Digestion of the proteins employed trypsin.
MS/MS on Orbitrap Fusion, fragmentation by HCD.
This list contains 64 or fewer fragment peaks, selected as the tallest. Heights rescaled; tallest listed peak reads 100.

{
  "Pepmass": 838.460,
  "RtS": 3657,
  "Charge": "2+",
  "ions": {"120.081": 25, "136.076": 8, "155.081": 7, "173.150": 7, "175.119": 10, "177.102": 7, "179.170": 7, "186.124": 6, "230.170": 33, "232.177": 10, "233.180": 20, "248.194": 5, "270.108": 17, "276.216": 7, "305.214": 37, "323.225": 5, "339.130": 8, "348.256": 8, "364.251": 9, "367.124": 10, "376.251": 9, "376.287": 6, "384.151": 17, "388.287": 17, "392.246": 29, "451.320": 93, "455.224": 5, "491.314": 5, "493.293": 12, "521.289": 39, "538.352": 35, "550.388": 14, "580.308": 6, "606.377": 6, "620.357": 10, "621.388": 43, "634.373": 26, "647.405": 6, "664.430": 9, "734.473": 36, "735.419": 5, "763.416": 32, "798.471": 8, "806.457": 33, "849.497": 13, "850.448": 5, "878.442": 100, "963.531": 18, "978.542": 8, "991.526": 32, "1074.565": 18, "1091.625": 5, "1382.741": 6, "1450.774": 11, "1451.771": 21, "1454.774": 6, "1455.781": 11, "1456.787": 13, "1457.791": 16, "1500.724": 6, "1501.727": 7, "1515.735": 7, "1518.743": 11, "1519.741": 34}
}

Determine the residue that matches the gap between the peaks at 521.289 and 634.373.
The residue matching the gap of 113.084 is leucine or isoleucine (L/I), residue mass 113.084.

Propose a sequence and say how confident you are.
[TMTpro]-SELEDIM[Oxidation]SK[TMTpro]
Certainty: 99%

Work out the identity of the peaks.
m/z 451.320: y1
m/z 538.352: y2
m/z 798.471: y4
m/z 392.246: b1
m/z 521.289: b2
m/z 634.373: b3
m/z 763.416: b4
m/z 878.442: b5
m/z 991.526: b6
m/z 621.388: y3-CH4SO
m/z 734.473: y4-CH4SO
m/z 849.497: y5-CH4SO
m/z 978.542: y6-CH4SO
m/z 1091.625: y7-CH4SO
m/z 1074.565: b7-CH4SO
m/z 364.251: a1
m/z 493.293: a2
m/z 606.377: a3
m/z 735.419: a4
m/z 850.448: a5
m/z 963.531: a6
m/z 806.457: p-CH4SO^2
m/z 305.214: intact tag

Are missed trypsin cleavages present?
No site was missed.

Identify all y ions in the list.
y1, y2 and y4.

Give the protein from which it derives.
Phosphatidylinositol 3,4,5-trisphosphate-dependent Rac exchanger 1 protein (Prex1, A0A8I6GLR6), residues 500 to 508 (not unique: other genes encoding it, 1).

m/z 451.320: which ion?
The peak at m/z 451.320 is the ion y1, which here means the last residue (K), charge 1+.